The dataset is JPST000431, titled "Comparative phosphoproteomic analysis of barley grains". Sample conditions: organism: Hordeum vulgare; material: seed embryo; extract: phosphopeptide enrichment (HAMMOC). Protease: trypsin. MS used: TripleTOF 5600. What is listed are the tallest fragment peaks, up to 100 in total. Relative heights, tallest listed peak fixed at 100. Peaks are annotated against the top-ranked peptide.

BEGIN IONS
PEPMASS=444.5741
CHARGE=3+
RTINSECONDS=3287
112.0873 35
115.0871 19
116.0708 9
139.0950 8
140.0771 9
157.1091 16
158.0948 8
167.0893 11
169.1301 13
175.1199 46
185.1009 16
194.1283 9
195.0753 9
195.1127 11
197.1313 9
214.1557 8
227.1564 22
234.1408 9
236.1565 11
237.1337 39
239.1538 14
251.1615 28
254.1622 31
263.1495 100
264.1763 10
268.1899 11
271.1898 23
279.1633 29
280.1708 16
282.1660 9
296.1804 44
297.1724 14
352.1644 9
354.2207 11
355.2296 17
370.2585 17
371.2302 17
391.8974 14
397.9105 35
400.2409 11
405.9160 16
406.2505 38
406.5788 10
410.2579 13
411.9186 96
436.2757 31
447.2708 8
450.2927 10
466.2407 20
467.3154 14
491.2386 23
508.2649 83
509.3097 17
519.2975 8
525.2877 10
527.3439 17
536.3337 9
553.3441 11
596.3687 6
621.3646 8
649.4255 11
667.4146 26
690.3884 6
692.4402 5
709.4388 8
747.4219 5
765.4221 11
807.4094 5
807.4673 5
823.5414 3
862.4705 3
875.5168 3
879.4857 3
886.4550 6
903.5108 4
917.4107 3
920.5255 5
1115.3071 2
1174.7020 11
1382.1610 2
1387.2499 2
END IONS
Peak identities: 263.1495 is b4++ | 411.9186 is parent-H3PO4+++ | 508.2649 is b4-NH3+ | 175.1199 is y1+ | 296.1804 is b2-NH3+ | 112.0873 is Imm-R-NH3 | 527.3439 is y4+ | 355.2296 is y6-H3PO4++ | 157.1091 is b2++ | 264.1763 is y4++ | 525.2877 is b4+ | 158.0948 is y1-NH3+ | 596.3687 is y5-H3PO4+ | 903.5108 is b8-H3PO4+
Plausible peptides: {"RRPDLS(ph)PVRR": "confident"}
Modified residues: phosphorylation on S6
Chemical formula: C52H95N22O17P
Theoretical neutral mass: 1330.6983 Da
Share of listed intensity explained: 36%
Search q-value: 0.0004
Order taken from the database: P3-D4, L5-S6, P7-R9